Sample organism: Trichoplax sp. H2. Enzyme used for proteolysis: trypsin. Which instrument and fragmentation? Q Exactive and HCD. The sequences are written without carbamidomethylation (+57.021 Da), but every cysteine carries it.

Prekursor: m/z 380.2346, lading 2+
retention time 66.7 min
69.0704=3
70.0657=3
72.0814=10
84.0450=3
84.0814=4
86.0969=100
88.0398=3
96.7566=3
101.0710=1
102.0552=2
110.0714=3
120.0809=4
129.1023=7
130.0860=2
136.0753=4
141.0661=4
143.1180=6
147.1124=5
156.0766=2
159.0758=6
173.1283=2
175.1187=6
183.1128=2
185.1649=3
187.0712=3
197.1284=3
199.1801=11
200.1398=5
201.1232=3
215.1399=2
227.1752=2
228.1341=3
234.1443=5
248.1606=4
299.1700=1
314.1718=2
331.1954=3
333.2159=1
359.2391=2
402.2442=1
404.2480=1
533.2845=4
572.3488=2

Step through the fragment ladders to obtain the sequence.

For precursor m/z 380.2346 and charge 2+: neutral mass 758.455 Da.

Start at 19.018 (water plus a proton) and follow the y series from the C-terminus:
y1 147.1124: +128.0946 = K
y2 234.1443: +87.0319 = S
y3 333.2159: +99.0716 = V
y4 404.2480: +71.0321 = A
y5 533.2845: +129.0365 = E
MH+ minus the last y ion: 226.18 = maybe L/I + L/I

Result: <226.18>EAVSK, incomplete where a mass is shown.

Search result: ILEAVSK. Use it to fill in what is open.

- IL: calculated 226.168, observed 226.18
Whole peptide: calculated 758.454 Da, measured 758.455.

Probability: 98%
Peak assignments: imm(V) at 72.08, imm(E-H2O) at 84.05, imm(K-NH3) at 84.08, imm(L/I) at 86.10, imm(E) at 102.06, y1-H2O at 129.10, y1-NH3 at 130.09, y1 at 147.11, a2 at 199.18, b2 at 227.18, y2 at 234.14, internal LEA at 314.17, y3 at 333.22, y4 at 404.25, y5 at 533.28